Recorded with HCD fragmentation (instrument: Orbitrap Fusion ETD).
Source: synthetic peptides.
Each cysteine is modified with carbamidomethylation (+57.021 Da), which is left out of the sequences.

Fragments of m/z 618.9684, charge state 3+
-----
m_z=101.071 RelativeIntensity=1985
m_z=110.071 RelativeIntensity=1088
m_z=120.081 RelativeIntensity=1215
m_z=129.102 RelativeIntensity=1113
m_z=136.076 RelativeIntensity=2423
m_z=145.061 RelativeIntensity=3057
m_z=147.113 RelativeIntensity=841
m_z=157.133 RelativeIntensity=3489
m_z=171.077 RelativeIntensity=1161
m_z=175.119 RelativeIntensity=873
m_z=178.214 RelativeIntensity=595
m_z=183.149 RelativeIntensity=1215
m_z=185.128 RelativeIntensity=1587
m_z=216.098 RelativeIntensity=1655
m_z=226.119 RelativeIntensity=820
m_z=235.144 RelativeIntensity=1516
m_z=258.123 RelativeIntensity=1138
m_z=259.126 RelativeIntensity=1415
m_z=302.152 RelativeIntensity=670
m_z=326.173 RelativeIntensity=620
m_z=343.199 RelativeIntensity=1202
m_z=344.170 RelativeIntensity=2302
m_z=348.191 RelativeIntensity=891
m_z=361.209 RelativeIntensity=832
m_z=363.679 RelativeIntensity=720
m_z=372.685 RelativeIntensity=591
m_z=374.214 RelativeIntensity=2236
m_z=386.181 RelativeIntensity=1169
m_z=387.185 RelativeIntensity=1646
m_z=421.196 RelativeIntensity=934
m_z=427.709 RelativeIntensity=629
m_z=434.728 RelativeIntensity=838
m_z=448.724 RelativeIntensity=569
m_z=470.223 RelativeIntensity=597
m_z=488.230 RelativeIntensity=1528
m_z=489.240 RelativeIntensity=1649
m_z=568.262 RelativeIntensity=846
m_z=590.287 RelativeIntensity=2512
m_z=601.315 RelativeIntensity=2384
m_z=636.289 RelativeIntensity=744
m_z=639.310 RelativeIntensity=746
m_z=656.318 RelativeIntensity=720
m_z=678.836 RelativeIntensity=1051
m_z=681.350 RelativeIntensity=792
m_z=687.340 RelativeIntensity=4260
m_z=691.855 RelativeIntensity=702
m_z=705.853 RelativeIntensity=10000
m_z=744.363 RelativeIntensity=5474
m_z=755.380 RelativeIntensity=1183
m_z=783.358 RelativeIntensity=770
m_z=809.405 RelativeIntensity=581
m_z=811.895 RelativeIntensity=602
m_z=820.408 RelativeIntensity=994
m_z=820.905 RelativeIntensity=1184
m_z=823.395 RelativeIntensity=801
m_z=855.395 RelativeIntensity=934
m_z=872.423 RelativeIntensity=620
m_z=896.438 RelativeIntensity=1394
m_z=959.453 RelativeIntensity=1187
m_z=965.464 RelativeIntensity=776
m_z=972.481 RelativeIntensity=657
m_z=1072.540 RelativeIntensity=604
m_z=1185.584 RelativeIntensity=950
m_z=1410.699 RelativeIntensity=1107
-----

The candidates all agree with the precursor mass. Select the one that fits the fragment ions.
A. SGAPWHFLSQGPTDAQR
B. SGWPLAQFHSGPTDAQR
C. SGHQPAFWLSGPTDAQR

SGAPWHFLSQGPTDAQR, option A. b and y ions matched to peaks: 19 for A, 9 for B and 10 for C.

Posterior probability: 0.99
Peak assignments:
175.119 y1 +R
374.214 y3 +AQ
489.240 y4 +D
590.287 y5 +T
687.340 y6 +P
344.170 y6^2+
744.363 y7 +G
372.685 y7^2+
872.423 y8 +Q
959.453 y9 +S
1072.540 y10 +L
678.836 y12^2+ +HF
820.408 y14^2+ +PW
145.061 b2 +SG
216.098 b3 +A
636.289 b6 +PWH
783.358 b7 +F
896.438 b8 +L
448.724 b8^2+
363.679 y7-18^2+
855.395 y8-17
427.709 y8-18^2+
811.895 y14-17^2+
965.464 b9-18
226.119 internal-GAP
348.191 internal-FLS
421.196 internal-PWH
568.262 internal-PWHF
681.350 internal-PWHFL
101.071 immonium Q
110.071 immonium H
120.081 immonium F
820.905 y14^2+ 13C